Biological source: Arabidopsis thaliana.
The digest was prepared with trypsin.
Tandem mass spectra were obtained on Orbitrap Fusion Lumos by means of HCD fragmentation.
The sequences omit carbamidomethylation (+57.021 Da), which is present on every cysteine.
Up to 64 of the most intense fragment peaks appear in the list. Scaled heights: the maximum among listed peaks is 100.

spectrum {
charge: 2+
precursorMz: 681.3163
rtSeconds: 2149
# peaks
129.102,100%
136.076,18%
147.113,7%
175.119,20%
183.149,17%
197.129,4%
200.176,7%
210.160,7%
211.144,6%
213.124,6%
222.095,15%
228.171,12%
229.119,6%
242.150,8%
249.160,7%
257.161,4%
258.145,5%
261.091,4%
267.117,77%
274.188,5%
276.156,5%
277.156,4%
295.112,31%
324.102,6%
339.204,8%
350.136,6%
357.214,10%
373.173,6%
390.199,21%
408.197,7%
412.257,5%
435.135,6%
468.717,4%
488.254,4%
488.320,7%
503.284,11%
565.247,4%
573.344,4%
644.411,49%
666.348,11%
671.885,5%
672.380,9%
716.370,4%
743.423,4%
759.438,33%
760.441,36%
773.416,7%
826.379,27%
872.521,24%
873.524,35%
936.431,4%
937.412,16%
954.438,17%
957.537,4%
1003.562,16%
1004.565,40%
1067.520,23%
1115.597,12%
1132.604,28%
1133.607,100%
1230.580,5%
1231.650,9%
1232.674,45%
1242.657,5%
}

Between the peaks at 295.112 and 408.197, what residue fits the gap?
Subtraction gives 113.085, which matches the residue mass of leucine or isoleucine (L/I) (113.084).

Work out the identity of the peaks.
y(1)-H2O 129.102, Imm-Y 136.076, y(1) 147.113, y(2)-H2O 258.145, a(2) 267.117, y(2) 276.156, b(2) 295.112, y(3)-NH3 373.173, y(3) 390.199, b(3) 408.197, y(7)-H2O^2 468.717, y(4) 503.284, int YLQC 565.247, y(5) 666.348, y(6) 826.379, y(7)-H2O 936.431, y(7)-NH3 937.412, y(7) 954.438, y(8) 1067.520, y(9) 1230.580

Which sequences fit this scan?
- MYLQCYINEK (high)
Likely also present: KVEMLDGVTIVR (2+), giving y(1) 175.119, b(2) 228.171, y(2) 274.188, b(3) 357.214, b(4) 488.254, y(4) 488.320, y(6) 644.411, b(6) 716.370, y(7) 759.438, y(8) 872.521, y(9) 1003.562, y(10) 1132.604